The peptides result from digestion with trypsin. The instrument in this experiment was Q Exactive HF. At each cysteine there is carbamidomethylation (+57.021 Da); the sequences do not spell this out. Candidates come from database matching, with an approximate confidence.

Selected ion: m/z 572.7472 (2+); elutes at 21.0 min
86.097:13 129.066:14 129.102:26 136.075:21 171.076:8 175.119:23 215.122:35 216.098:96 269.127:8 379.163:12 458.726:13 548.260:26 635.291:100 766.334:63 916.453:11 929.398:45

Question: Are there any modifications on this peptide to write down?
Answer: Nope.

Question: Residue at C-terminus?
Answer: Residue: arginine (R).

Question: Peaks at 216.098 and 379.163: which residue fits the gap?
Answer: With a residue mass of 163.063, tyrosine (Y) matches the gap of 163.065.

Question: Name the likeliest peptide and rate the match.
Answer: TNYMSGGQMR
Estimated probability: 99%

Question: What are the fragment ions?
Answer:
ion	m/z
immonium Y	136.075
y1	175.119
b2	216.098
b3	379.163
y5	548.260
y6	635.291
y7	766.334
y8	929.398

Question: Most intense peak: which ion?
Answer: The peak at m/z 635.291 is the ion y6, which here means the last 6 residues (SGGQMR), charge 1+.

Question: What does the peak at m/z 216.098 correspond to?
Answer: m/z 216.098 is identified as b2, representing the first 2 residues (TN), charge 1+.

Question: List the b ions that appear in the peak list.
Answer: b2 and b3.

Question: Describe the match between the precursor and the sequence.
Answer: Error in ppm: -0.2 (calculated m/z 572.7473).